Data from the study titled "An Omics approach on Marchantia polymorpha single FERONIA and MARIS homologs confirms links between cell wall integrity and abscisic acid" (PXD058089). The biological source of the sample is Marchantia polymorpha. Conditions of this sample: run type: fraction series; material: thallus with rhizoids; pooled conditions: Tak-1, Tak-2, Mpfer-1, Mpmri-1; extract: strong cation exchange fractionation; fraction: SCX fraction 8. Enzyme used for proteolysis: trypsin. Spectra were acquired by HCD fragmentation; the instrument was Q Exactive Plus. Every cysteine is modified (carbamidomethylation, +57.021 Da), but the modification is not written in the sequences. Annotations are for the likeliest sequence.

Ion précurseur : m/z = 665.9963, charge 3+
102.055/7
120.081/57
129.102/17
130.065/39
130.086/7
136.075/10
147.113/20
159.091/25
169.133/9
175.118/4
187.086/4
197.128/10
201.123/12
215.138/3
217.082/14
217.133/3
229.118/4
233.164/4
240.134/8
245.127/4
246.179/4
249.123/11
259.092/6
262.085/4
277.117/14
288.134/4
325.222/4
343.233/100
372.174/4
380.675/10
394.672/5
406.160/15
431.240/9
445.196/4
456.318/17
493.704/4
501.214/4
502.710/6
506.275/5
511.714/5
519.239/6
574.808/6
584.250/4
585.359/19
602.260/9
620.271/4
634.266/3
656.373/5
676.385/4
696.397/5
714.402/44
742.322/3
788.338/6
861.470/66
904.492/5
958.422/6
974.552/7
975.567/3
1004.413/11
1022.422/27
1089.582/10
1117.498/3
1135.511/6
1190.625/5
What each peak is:
y(1): 147.113
y(2): 246.179
y(3): 343.233
y(4): 456.318
y(5): 585.359
y(6): 714.402
y(7): 861.470
y(7)^2: 431.240
y(8): 974.552
y(9): 1089.582
y(10): 1190.625
b(5): 620.271
b(8): 1022.422
b(8)^2: 511.714
b(9): 1135.511
y(1)-H2O: 129.102
y(1)-NH3: 130.086
y(3)-H2O: 325.222
y(6)-H2O: 696.397
b(2)-H2O: 240.134
b(4)-H2O: 501.214
b(5)-H2O: 602.260
b(6)-H2O: 788.338
b(6)-H2O^2: 394.672
b(7)-H2O^2: 445.196
b(8)-CH4SO: 958.422
b(8)-H2O: 1004.413
b(8)-H2O^2: 502.710
b(9)-H2O: 1117.498
a(1): 102.055
internal-PV-CO: 169.133
internal-PV: 197.128
internal-DI-CO: 201.123
internal-TD: 217.082
internal-DI: 229.118
internal-FE-CO: 249.123
internal-EE: 259.092
internal-NM[+15.9949]: 262.085
internal-FE: 277.117
internal-TW: 288.134
internal-EEI: 372.174
internal-FEE: 406.160
imm. F: 120.081
imm. W: 159.091
Peptide: EKNM[+15.9949]TWTDIFEEIPVK
Confidence: 0.99
Modifications: oxidation on M4
Molecular formula: C90H138N20O29S
Monoisotopic mass: 1994.9659 Da
Bond coverage: 11 of 15
Order not fixed by the main ion series: E1-T5